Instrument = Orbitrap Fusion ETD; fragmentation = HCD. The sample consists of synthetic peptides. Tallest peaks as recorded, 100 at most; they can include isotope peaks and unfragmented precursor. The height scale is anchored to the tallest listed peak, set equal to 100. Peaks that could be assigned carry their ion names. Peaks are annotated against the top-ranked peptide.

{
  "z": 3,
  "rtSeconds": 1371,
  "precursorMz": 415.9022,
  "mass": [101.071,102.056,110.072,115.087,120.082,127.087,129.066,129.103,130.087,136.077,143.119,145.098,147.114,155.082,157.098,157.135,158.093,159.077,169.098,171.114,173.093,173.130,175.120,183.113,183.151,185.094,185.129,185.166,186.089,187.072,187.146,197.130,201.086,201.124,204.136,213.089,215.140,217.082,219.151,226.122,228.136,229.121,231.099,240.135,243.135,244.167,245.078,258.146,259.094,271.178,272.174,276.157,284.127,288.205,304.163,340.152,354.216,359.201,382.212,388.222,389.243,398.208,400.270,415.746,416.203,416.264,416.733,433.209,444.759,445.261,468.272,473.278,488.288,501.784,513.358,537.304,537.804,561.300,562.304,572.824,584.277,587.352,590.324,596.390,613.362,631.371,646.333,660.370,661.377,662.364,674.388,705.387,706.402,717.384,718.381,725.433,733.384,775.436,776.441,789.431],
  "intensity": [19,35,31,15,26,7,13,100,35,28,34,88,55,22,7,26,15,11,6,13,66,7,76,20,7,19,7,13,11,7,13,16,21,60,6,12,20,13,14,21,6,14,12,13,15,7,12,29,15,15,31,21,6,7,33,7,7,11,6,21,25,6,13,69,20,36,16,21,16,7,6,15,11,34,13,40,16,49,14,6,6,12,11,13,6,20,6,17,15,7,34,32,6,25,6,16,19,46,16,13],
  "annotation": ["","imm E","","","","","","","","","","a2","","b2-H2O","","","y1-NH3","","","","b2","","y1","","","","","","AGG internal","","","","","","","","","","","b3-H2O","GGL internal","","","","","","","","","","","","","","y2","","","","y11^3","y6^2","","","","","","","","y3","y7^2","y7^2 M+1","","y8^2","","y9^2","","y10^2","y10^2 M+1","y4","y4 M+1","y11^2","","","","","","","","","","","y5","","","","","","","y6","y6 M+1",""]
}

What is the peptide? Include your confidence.
  TAAGGLTLKEER 99%